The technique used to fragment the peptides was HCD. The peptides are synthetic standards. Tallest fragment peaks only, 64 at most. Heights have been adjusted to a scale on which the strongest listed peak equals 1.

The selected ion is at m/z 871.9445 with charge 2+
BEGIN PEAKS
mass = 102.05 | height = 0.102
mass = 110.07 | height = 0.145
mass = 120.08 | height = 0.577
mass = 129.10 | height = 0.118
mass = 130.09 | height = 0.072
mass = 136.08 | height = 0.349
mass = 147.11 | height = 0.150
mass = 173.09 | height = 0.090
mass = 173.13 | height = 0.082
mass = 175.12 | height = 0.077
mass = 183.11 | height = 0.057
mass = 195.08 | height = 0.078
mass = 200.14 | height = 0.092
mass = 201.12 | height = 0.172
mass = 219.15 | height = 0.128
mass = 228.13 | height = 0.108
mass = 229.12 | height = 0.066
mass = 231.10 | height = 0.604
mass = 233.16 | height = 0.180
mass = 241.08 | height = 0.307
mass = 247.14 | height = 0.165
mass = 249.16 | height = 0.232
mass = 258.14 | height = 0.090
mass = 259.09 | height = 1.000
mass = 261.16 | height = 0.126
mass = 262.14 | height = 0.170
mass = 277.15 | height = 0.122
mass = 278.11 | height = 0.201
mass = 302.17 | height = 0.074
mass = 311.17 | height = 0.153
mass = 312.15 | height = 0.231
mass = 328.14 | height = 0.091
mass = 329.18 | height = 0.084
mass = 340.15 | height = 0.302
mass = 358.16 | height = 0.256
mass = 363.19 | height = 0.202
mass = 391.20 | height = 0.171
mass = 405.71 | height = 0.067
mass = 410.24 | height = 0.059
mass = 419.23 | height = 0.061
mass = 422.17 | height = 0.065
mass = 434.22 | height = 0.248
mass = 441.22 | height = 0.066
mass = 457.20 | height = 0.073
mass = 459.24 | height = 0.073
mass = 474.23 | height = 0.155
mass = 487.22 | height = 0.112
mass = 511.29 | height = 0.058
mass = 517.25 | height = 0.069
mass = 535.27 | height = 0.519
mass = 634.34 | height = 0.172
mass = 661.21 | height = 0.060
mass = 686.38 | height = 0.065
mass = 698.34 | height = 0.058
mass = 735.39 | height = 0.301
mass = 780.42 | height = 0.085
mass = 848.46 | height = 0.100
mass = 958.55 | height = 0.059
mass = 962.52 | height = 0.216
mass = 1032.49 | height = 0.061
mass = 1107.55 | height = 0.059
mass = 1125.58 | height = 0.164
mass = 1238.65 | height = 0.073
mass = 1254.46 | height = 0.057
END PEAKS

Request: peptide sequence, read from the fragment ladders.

Precursor m/z = 871.9445, charge = 2+, neutral mass = 1741.874 Da.

The y series is read from the C-terminus and starts from water plus a proton (19.018):
y1 147.11: +128.09 = K
y2 262.14: +115.03 = D
y3 363.19: +101.05 = T
y4 434.22: +71.03 = A
y5 535.27: +101.05 = T
y6 634.34: +99.07 = V
y7 735.39: +101.05 = T
y8 848.46: +113.07 = L/I
y9 962.52: +114.06 = N
y10 1125.58: +163.06 = Y
y11 1238.65: +113.07 = L/I
Taking the last y ion from MH+ leaves 504.23 = a gap, left open

Take a proton (1.007) as the start and read the b series from the N-terminus:
b2 259.09: +258.08 = maybe E + E
b3 358.16: +99.07 = V

Between the cleavages of b 358.16 and y 1238.65, by the precursor mass: 147.08 = F

These singly charged ions give only part of the sequence: (258.08 Da)VFLYNLTVTATDK. I and L are not distinguished.

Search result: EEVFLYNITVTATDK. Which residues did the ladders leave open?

258.08 = EE (calculated 258.085)
The peptide's calculated mass is 1741.877 Da.

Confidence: 99%
Marked peaks:
m/z 102.05: a1
m/z 120.08: F immonium
m/z 129.10: y1-H2O
m/z 130.09: y1-NH3
m/z 136.08: Y immonium
m/z 147.11: y1
m/z 173.09: int. TA
m/z 173.13: int. TV-CO
m/z 183.11: int. TV-H2O
m/z 200.14: int. NI-CO
m/z 201.12: int. TV
m/z 219.15: int. VF-CO
m/z 228.13: int. NI
m/z 229.12: int. EV
m/z 231.10: a2
m/z 233.16: int. FL-CO
m/z 241.08: b2-H2O
m/z 247.14: int. VF
m/z 249.16: int. LY-CO
m/z 259.09: b2
m/z 261.16: int. FL
m/z 262.14: y2
m/z 277.15: int. LY
m/z 278.11: int. YN
m/z 302.17: int. TVT
m/z 311.17: int. NIT-H2O
m/z 329.18: int. NIT
m/z 340.15: b3-H2O
m/z 358.16: b3
m/z 363.19: y3
m/z 391.20: int. LYN
m/z 434.22: y4
m/z 487.22: b4-H2O
m/z 535.27: y5
m/z 634.34: y6
m/z 735.39: y7
m/z 848.46: y8
m/z 962.52: y9
m/z 1125.58: y10
m/z 1238.65: y11